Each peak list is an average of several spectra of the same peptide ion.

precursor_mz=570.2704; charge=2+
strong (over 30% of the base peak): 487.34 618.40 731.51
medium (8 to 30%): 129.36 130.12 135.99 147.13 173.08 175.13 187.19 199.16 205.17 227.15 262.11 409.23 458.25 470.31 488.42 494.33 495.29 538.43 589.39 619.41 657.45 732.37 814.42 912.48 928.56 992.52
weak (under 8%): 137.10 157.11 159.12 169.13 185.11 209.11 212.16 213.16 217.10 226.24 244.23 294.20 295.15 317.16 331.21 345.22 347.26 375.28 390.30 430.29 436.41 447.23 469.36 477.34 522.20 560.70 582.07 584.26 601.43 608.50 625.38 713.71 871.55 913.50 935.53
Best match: FGGM[Oxidation]IMPSQR
Reliability: 0.99
PTMs: oxidation on M4
Share of listed intensity explained: 54%
Bond coverage: 8 of 9
Stretches of unproven order: S8-Q9
Peak identities:
157.11	y1-H2O
175.13	y1
187.19	b2-H2O
205.17	b2
244.23	b3-H2O
262.11	b3
390.30	y3
409.23	b4
469.36	y4-H2O
470.31	y4-NH3
487.34	y4
488.42	y4 iso1
494.33	a5
522.20	b5
601.43	y5-NH3
618.40	y5
619.41	y5 iso1
625.38	a6
731.51	y6
935.53	y8
992.52	y9

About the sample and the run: Source organism: Zea mays. Frag. method: HCD. Fragment tolerance: 0.5 m/z.